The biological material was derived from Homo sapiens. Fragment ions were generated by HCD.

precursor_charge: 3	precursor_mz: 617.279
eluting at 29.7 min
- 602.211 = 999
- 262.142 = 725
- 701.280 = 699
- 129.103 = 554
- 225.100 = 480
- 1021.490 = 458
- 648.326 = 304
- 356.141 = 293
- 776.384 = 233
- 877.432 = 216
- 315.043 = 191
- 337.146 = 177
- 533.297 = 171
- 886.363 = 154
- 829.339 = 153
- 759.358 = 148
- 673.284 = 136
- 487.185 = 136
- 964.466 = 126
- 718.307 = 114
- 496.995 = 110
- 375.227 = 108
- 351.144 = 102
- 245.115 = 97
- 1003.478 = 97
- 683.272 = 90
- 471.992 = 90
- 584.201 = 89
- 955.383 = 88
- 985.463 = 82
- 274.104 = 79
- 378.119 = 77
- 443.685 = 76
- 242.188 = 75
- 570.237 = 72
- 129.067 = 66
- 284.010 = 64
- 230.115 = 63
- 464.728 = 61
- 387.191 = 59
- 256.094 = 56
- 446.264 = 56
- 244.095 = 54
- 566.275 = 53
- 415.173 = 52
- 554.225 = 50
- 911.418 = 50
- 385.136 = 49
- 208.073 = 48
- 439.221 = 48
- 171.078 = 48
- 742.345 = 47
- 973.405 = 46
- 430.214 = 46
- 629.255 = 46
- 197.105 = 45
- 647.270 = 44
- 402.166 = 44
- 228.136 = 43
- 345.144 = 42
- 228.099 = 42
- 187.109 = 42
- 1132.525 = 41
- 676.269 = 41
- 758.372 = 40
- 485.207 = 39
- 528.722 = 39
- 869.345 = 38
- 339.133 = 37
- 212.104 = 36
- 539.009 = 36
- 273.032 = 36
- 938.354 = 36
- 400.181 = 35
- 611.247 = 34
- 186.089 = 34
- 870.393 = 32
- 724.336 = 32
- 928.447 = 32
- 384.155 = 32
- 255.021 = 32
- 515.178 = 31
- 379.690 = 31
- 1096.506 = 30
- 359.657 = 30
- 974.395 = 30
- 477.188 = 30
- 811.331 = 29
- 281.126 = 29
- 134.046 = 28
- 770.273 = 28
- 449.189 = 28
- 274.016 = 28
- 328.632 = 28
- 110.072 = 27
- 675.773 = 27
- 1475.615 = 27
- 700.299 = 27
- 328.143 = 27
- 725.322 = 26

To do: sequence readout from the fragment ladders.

The precursor ion (m/z 617.279, charge 3+) has a neutral mass of 1848.815 Da.

y ions read from the C-terminal end; the starting point is water plus a proton (19.018):
y1 134.046: +115.028 = D
y2 262.142: +128.096 = K
y3 375.227: +113.085 = L/I
y4 446.264: +71.037 = A
y5 533.297: +87.033 = S
y6 648.326: +115.029 = D
y7 776.384: +128.058 = Q
y8 877.432: +101.048 = T
y9 964.466: +87.034 = S
y10 1021.490: +57.024 = G
Last y ion to MH+: 828.33 = unidentified residues

b series (read from the N-terminus; start 1.007, a proton):
b2 225.100: +224.093 = a mass that would fit H + S
b3 356.141: +131.041 = M
b4 487.185: +131.044 = M
b5 602.211: +115.026 = D
b6 701.280: +99.069 = V
b7 829.339: +128.059 = Q
b8 886.363: +57.024 = G

So far the sequence reads [224.093 Da]MMDVQGSTQDSALKD, with masses in place of the unread parts. Mass does not tell L from I, so L stands for either.

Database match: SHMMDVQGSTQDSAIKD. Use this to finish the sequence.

224.093 = SH (calculated 224.091)
Calculated mass 1848.798 Da; observed 1848.815 Da.

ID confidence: secure
Annotated peaks:
134.046,y1
262.142,y2
375.227,y3
446.264,y4
533.297,y5
648.326,y6
776.384,y7
877.432,y8
439.221,y8^2+
964.466,y9
1021.490,y10
225.100,b2
356.141,b3
487.185,b4
244.095,b4^2+
602.211,b5
701.280,b6
351.144,b6^2+
829.339,b7
415.173,b7^2+
886.363,b8
443.685,b8^2+
245.115,y2-17
758.372,y7-18
759.358,y7-17
379.690,y7-18^2+
430.214,y8-18^2+
1003.478,y10-18
1132.525,y11-17
566.275,y11-18^2+
584.201,b5-18
683.272,b6-18
811.331,b7-18
955.383,b9-18
528.722,b10-18^2+
197.105,a2
328.143,a3
673.284,a6
186.089,internal QG
212.104,internal TQ-18
228.136,internal VQ
230.115,internal TQ
242.188,internal IK
256.094,internal DSA-18
274.104,internal DSA
345.144,internal TQD
378.119,internal MMD
387.191,internal DSAI
402.166,internal QDSA
477.188,internal MMDV
515.178,internal HMMD
110.072,immonium H